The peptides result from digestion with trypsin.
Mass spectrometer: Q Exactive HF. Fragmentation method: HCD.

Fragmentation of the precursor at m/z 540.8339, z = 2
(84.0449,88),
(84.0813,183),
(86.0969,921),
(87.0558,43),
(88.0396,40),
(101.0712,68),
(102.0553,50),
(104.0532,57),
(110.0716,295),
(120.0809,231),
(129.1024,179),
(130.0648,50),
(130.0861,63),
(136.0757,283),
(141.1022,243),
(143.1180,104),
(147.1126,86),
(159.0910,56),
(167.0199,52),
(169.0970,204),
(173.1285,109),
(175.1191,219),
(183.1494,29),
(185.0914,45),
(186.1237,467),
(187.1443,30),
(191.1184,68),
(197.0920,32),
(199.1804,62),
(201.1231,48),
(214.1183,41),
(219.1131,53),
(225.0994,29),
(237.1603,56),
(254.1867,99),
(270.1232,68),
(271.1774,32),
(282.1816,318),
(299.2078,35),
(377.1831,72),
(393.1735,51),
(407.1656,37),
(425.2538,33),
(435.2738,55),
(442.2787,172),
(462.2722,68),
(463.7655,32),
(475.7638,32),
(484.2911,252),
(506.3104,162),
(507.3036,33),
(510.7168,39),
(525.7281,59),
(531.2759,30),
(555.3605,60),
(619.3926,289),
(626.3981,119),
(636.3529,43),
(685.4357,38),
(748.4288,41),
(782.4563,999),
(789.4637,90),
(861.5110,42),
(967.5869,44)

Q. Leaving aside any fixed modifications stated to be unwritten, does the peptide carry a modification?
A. Yes. On the peptide: carbamidomethylation on K2.

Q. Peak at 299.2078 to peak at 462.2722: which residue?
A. Delta = 163.0644; match: tyrosine (Y) (residue mass 163.0633).

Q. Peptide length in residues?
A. Its length is 8 residues.

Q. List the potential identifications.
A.
- LK(+57.02)YLAFLR	fairly high

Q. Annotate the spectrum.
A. 86.10: immonium L/I; 120.08: immonium F; 136.08: immonium Y; 175.12: y_1; 191.12: int(AF-CO); 219.11: int(AF); 271.18: y_2-NH3; 282.18: b_2-NH3; 299.21: b_2; 435.27: y_3; 462.27: b_3; 484.29: y_7++; 506.31: y_4; 619.39: y_5; 782.46: y_6; 967.59: y_7

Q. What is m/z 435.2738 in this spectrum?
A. The peak at m/z 435.2738 is the ion y_3, which here means the last 3 residues (FLR), charge 1+.

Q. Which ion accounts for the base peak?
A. That's y_6 at m/z 782.4563, in other words the last 6 residues (YLAFLR), charge 1+.